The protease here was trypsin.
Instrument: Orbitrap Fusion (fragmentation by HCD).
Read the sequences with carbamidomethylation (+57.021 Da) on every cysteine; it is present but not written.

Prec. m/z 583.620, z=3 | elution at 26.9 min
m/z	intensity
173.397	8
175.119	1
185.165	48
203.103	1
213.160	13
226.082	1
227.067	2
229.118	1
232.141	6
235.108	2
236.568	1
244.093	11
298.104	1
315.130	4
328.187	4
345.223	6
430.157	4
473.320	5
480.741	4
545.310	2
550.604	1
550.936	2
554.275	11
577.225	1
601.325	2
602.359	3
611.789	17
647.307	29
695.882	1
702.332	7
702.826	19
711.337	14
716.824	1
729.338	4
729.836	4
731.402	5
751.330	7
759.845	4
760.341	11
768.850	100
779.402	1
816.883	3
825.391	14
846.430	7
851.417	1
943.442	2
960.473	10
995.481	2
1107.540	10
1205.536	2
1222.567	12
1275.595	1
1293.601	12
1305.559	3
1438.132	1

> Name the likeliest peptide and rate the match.
VIDQADFNDEEKLGR, probability 99%

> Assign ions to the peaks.
768.850 -> y_13^2 | 185.165 -> a_2 | 647.307 -> y_11^2 | 611.789 -> y_10^2 | 711.337 -> y_12^2 | 825.391 -> y_14^2 | 213.160 -> b_2 | 1293.601 -> y_11 | 1222.567 -> y_10 | 760.341 -> y_13-NH3^2 | 244.093 -> internal DQ | 554.275 -> y_9^2 | 960.473 -> y_8 | 1107.540 -> y_9 | 702.332 -> y_12-H2O^2 | 846.430 -> y_7 | 232.141 -> y_2 | 345.223 -> y_3 | 473.320 -> y_4 | 731.402 -> y_6 | 430.157 -> internal DQAD | 759.845 -> y_13-H2O^2 | 328.187 -> b_3 | 315.130 -> internal DQA | 480.741 -> y_8^2 | 602.359 -> y_5 | 816.883 -> y_14-NH3^2 | 943.442 -> y_8-NH3 | 1205.536 -> y_10-NH3 | 1275.595 -> y_11-H2O | 175.119 -> y_1 | 229.118 -> internal ID